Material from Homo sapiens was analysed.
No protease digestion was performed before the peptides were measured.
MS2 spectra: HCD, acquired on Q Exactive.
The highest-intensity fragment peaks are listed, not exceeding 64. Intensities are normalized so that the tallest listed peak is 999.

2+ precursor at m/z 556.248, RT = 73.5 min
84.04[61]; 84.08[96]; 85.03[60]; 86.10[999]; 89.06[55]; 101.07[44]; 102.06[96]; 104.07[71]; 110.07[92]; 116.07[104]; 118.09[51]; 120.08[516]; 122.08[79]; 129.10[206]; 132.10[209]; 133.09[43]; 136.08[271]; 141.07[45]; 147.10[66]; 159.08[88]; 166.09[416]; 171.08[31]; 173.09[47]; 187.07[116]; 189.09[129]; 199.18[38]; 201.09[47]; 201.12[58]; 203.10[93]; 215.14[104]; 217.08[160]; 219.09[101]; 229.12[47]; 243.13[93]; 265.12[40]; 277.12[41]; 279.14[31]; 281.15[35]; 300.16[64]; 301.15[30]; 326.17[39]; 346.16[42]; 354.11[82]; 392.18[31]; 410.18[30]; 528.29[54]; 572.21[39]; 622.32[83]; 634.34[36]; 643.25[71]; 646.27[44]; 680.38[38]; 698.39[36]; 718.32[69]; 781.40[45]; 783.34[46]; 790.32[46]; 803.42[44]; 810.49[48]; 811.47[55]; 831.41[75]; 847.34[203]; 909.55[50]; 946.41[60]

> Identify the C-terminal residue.
F = phenylalanine.

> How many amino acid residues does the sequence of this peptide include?
Residues: 10.

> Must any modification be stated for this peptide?
Yes. The peptide carries the following: oxidation on M4.

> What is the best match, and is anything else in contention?
SEHM[Oxidation]AAFGVF
Reliability: very strong

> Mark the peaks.
166.09 y1 | 217.08 b2 | 572.21 b5 | 643.25 b6 | 790.32 b7 | 847.34 b8 | 946.41 b9 | 831.41 y8-CH4SO | 783.34 b8-CH4SO | 189.09 a2 | 84.04 imm(E-H2O) | 102.06 imm(E) | 110.07 imm(H) | 120.08 imm(F)

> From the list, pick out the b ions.
b2, b5, b6, b7, b8 and b9.

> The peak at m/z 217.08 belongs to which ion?
You are looking at b2 at m/z 217.08, which corresponds to the first 2 residues (SE), charge 1+.

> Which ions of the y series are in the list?
y1.